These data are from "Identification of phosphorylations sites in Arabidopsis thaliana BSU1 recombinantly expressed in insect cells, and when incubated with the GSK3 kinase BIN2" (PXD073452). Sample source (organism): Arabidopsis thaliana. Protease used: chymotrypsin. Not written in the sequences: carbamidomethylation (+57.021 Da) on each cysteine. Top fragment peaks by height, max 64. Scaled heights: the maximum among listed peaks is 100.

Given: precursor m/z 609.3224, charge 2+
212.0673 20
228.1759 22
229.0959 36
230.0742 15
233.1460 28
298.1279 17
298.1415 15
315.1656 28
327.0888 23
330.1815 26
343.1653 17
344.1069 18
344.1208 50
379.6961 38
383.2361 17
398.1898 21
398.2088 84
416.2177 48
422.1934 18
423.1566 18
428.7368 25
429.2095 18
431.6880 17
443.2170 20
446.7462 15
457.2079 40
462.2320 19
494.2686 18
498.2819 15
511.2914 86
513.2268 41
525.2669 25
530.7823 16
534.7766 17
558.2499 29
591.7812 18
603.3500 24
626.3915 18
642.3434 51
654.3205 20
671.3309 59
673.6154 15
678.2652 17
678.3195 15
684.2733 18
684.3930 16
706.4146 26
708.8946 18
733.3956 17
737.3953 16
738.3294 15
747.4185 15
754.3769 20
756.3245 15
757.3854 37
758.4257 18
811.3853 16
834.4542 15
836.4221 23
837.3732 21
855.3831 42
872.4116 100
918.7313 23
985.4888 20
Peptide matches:
  NSLTINNDITL | 99%
Modifications: none
Chemical formula: C51H88N14O20
Calculated mass: 1216.6299 Da
Error: +0.3 ppm
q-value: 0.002
Protein: Chymotrypsinogen A (P00766)
Species: Bos taurus
Order not fixed by the main ion series: N1-L3, I5-N7, T10-L11
Fragment matches:
233.1460	y2
298.1415	b3-NH3
315.1656	b3
344.1208	int. NND
398.2088	b4-H2O
416.2177	b4
511.2914	b5-H2O
671.3309	y6-H2O
757.3854	b7
855.3831	b8-NH3
872.4116	b8
985.4888	b9